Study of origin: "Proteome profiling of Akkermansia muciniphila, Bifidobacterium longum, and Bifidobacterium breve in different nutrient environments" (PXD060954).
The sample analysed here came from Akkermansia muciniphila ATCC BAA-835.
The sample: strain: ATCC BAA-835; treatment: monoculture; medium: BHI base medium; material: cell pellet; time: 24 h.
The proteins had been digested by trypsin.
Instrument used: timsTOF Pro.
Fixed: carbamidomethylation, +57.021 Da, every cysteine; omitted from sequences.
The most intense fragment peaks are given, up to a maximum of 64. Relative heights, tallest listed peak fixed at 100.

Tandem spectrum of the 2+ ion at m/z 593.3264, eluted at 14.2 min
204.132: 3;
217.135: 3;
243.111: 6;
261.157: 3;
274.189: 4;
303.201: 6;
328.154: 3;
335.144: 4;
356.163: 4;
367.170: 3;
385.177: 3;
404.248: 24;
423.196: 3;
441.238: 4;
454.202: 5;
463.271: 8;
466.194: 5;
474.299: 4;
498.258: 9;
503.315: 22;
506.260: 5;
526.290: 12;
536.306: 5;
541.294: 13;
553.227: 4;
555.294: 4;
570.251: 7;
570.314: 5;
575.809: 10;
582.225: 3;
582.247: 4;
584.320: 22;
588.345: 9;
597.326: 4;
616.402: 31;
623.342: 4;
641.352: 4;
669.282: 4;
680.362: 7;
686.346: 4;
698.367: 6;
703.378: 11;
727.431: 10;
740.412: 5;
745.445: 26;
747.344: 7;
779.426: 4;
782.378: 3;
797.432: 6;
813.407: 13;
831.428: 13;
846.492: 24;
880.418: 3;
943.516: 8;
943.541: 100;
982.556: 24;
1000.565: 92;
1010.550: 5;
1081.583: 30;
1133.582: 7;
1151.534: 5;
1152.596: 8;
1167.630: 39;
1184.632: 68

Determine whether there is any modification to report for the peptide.
None.

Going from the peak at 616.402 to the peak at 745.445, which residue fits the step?
The difference is 129.043, which corresponds to glutamate (E), residue mass 129.043.

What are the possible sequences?
1) NAGPTELVTVGK (0.99)

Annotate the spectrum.
943.541 y9+, 1000.565 y10+, 616.402 y6+, 745.445 y7+, 404.248 y4+, 982.556 y10-H2O+, 846.492 y8+, 503.315 y5+, 584.320 parent-H2O++, 727.431 y7-H2O+, 463.271 y9-H2O++, 570.251 b6+, 303.201 y3+, 243.111 b3+, 536.306 y11++, 641.352 int(PTELVT), 553.227 b6-NH3+, 423.196 b5-H2O+, 204.132 y2+